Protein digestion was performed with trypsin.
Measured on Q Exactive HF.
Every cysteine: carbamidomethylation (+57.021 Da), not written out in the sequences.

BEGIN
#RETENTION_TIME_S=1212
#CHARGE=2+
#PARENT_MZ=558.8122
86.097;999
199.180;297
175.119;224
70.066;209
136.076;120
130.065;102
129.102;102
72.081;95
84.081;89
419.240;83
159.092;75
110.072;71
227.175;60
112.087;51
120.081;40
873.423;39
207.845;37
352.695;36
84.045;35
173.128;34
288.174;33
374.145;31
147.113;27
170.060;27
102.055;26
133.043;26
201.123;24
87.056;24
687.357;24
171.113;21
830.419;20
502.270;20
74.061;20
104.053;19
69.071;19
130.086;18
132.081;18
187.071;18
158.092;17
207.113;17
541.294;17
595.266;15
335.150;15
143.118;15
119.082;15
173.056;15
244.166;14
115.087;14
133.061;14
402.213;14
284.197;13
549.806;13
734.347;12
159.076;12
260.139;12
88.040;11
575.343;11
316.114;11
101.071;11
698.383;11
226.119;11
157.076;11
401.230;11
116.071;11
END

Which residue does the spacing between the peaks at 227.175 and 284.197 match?
The spacing comes out at 57.022. That corresponds to glycine (G), residue mass 57.021.

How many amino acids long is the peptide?
9 amino acid residues.

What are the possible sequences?
LLGEERPFR
Estimated probability: 0.99

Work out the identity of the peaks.
immonium P: 70.066
immonium E-H2O: 84.045
immonium L/I: 86.097
immonium E: 102.055
immonium R-NH3: 112.087
immonium F: 120.081
int(LG-CO): 143.118
y1-NH3: 158.092
int(GE-CO): 159.076
int(LG): 171.113
y1: 175.119
int(GE): 187.071
a2: 199.180
b2: 227.175
b3: 284.197
y4^2+: 288.174
int(GEE): 316.114
y5^2+: 352.695
y3-H2O: 401.230
y3-NH3: 402.213
y3: 419.240
y8^2+: 502.270
precursor-H2O^2+: 549.806
y4: 575.343
y5-NH3: 687.357
b6: 698.383
y7-NH3: 873.423

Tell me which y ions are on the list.
y1, y3, y4, y5 and y8.